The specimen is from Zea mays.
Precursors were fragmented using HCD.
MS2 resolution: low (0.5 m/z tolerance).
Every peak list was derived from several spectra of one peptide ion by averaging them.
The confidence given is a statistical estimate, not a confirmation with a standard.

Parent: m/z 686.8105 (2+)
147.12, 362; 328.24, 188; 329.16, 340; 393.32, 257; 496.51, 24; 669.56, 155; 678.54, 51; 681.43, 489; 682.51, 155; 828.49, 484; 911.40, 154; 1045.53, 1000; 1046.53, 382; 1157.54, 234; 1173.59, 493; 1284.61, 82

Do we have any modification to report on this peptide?
Yes (carbamidomethylation on C5 and carbamidomethylation on C7).

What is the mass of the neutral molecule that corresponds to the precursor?
The neutral mass is 1371.606 Da, from (m/z − 1.00728) × 2.

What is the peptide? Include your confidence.
AQQGC[+57.0215]FC[+57.0215]QFVK 99%

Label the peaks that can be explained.
1045.53,y8+
1173.59,y9+
681.43,y5+
828.49,y6+
1046.53,y8+ isotope
147.12,y1+
393.32,y3+
328.24,b3+
682.51,y5+ isotope
1284.61,y10-NH3+
678.54,precursor-NH3++

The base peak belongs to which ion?
The ion y8+ gives the peak at m/z 1045.53; it corresponds to the last 8 residues (GCFCQFVK), charge 1+.

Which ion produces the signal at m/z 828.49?
At m/z 828.49 the ion is y6+, which denotes the last 6 residues (FCQFVK), charge 1+.

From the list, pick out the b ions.
b3.

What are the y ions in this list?
y1, y3, y5, y6, y8 and y9.